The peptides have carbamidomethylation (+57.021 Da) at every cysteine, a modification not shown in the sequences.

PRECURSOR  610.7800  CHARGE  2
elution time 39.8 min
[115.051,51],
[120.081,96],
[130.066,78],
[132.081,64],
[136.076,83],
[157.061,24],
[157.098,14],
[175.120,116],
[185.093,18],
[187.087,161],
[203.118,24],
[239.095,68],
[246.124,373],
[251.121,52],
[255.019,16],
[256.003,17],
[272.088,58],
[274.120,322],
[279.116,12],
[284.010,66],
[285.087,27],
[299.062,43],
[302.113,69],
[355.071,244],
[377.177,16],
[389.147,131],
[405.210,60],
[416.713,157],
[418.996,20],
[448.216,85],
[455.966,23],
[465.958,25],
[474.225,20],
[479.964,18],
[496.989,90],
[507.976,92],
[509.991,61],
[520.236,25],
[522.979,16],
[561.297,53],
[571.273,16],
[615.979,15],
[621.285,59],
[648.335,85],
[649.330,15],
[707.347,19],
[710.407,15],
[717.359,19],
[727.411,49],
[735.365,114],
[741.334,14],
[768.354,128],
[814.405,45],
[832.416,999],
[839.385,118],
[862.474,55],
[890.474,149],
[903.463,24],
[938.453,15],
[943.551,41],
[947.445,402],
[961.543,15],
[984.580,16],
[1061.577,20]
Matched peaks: 832.416 = y8, 947.445 = y9, 246.124 = a2, 274.120 = b2, 416.713 = y8++, 389.147 = b3, 175.120 = y1, 735.365 = y7, 448.216 = y4, 648.335 = y6, 302.113 = int WD, 561.297 = y5, 814.405 = y8-H2O, 474.225 = y9++, 717.359 = y7-H2O, 185.093 = int PS, 377.177 = y3, 157.098 = int PS-CO
First choice: SWDPSSLASDR
Reliability: fairly confident, 90%
PTMs: none | Matched intensity: 56% | Protein's organism: Homo sapiens | Order taken from the database: S1-W2, S9-D10

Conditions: Source species: Homo sapiens. How were the ions fragmented? By HCD.